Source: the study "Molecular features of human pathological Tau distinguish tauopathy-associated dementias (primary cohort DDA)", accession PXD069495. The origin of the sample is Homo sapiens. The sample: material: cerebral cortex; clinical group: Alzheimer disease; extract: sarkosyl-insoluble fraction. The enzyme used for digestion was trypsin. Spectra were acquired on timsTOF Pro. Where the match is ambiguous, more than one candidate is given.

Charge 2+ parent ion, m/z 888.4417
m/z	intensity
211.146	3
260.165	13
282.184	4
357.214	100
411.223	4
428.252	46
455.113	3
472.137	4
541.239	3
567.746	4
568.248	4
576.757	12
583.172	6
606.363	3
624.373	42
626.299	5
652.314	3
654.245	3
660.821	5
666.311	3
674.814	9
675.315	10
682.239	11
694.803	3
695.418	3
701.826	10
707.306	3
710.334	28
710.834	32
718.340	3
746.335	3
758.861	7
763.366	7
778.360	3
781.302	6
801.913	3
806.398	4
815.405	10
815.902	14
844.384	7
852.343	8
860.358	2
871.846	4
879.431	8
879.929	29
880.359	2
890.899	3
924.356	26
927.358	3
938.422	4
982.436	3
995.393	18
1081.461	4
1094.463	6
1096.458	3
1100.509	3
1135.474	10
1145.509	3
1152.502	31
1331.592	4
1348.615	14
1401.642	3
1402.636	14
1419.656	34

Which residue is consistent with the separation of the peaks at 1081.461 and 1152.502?
Gap: 71.041 | Match: alanine (A) | Residue mass: 71.037

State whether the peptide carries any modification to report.
Affirmative: propionamide on C7.

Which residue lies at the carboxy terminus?
Glutamine, symbol Q.

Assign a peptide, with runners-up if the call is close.
QNVHFHC(pam)SGAPVAPLQ (0.99)

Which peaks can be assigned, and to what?
y3 357.214
y4 428.252
y6 624.373
b13 1419.656
b13++ M+1 710.834
b10 1152.502
prec-NH3++ 879.929
b13++ 710.334
y15-NH3++ 815.902
b12 1348.615
b13-NH3 1402.636
y2 260.165
b10++ 576.757
b12++ M+1 675.315
b13-NH3++ 701.826
b10-NH3 1135.474
b15++ 815.405
b12++ 674.814
prec-H2O++ 879.431
b14++ 758.861
b6 763.366
b5 626.299
b10-NH3++ 568.248
b10-H2O++ 567.746
y4-NH3 411.223
internal APL 282.184
b15-H2O++ 806.398
b12-NH3 1331.592
b9 1081.461
b12-NH3++ 666.311
b9++ 541.239
b6-NH3 746.335
y7 695.418
b13-H2O 1401.642
internal PL 211.146